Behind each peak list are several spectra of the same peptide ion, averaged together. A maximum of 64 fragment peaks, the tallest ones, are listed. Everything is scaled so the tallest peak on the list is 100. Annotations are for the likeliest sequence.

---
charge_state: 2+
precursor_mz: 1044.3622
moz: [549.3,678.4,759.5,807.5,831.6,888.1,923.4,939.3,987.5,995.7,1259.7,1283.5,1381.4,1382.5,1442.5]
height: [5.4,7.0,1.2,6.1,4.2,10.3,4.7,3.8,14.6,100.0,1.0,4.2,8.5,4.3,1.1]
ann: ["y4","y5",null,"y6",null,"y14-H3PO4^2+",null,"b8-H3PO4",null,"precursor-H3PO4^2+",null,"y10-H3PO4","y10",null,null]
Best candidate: SQNDDFS(ph)YEDEEEMNR, moderate, 70%; else S(ph)QNDDFSYEDEEEMNR, very low, 10%; else SQNDDFSY(ph)EDEEEMNR, very low, 5%

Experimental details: Origin (species): Plasmodium falciparum. Fragmentation technique: CID. Fragment masses are of low resolution, good to about 0.5 m/z.